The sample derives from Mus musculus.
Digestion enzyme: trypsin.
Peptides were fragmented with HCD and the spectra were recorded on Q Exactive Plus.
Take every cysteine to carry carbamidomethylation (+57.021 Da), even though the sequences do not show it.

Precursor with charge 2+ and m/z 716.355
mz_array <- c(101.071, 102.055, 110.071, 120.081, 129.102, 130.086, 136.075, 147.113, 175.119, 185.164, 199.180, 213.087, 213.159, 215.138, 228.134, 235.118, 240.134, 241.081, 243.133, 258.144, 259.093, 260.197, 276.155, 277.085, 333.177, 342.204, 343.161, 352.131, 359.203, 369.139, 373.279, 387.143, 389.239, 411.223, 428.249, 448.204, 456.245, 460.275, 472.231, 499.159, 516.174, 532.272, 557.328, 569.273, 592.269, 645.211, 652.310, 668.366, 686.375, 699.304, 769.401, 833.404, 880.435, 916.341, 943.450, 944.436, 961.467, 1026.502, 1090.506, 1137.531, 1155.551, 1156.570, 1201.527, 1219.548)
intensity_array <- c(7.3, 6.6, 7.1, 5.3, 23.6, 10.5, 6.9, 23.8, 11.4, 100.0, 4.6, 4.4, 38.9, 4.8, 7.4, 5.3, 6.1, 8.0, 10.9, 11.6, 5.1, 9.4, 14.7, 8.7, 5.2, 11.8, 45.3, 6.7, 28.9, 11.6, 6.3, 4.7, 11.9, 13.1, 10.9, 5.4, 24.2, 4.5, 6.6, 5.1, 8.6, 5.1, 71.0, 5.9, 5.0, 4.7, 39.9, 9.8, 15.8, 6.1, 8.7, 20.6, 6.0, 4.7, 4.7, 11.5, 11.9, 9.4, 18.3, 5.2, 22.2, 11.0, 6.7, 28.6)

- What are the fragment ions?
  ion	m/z
y1	147.113
y2	276.155
y3	389.239
y4	460.275
y5	557.328
y6	686.375
y7	833.404
y8	961.467
y9	1090.506
y10	1219.548
b2	213.159
b3	342.204
y1-H2O	129.102
y1-NH3	130.086
y2-H2O	258.144
y6-H2O	668.366
y8-H2O	943.450
y8-NH3	944.436
y8-H2O(2+)	472.231
y9-CH4SO	1026.502
y10-CH4SO	1155.551
y10-H2O	1201.527
a2	185.164
int IE-CO	215.138
int EE-H2O	241.081
int IE	243.133
int EE	259.093
int M[Oxidation]E	277.085
int EPAL	411.223
imm Q	101.071
imm E	102.055

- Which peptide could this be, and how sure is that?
  VIEEQM[Oxidation]EPALEK
How sure: confident
Competing matches: none in contention

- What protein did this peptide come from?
  Leucine-rich PPR motif-containing protein, mitochondrial (Lrpprc, Q6PB66), residues 1223 to 1234.

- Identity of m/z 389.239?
  The peak at m/z 389.239 belongs to y3, i.e. the last 3 residues (LEK), charge 1+.